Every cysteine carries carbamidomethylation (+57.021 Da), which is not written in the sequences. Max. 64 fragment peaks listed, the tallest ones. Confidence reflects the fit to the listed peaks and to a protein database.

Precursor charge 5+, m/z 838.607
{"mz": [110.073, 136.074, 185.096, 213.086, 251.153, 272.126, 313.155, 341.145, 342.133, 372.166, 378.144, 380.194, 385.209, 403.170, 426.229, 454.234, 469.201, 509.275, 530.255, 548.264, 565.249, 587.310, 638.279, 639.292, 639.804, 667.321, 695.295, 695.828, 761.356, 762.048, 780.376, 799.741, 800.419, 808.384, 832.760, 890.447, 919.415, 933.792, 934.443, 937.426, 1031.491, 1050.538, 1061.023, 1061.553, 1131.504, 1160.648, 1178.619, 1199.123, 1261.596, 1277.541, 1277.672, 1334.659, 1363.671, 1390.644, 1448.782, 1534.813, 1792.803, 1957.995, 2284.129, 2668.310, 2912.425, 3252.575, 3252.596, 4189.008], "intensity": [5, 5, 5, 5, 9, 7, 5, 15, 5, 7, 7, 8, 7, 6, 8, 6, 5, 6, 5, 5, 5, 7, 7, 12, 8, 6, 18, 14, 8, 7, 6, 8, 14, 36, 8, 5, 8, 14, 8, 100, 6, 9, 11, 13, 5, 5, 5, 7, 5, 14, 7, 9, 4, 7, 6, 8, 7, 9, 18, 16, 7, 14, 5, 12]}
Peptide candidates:
1. IHEEEGIEPDQLMGDVLYYGDNHSAVVQLHGRPDVEK | secure, 99%
Monoisotopic mass: 4187.9858 Da | Intensity explained: 76% | Measured neutral mass: 4187.999 Da
Fragment matches: b8 (937.426) | b7 (808.384) | b6 (695.295) | y20 (2284.129) | y24 (2668.310) | int(PDQ) (341.145) | b12^2 (695.828) | b29 (3252.575) | y7 (800.419) | y25^3 (933.792) | b11 (1277.541) | b11^2 (639.292) | p (4189.008) | y19^2 (1061.023) | b2 (251.153) | y24^2 (1334.659) | y18 (1957.995) | y21^3 (799.741) | b3 (380.194) | b13^2 (761.356) | y22^3 (832.760) | b8-H2O (919.415) | y14 (1534.813) | y11 (1277.672) | b5 (638.279) | y20^3 (762.048) | y21^2 (1199.123) | int(GDV) (272.126) | int(GDVL) (385.209) | y5 (587.310) | b16 (1792.803) | y26 (2912.425) | b12 (1390.644) | int(PDQL) (454.234) | y10 (1178.619) | H immonium (110.073) | Y immonium (136.074) | int(PD) (213.086) | b10-H2O (1131.504)

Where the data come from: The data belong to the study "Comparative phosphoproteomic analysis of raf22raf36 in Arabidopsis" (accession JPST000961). The material is from Arabidopsis thaliana. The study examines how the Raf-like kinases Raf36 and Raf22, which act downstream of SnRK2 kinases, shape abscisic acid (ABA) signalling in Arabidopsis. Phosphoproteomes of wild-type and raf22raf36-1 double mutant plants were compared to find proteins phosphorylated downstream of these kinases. Phosphopeptide-enriched protein digests from Arabidopsis plants analysed by LC-MS/MS on a TripleTOF 5600. The proteins were cleaved with trypsin. Source instrument: TripleTOF 5600.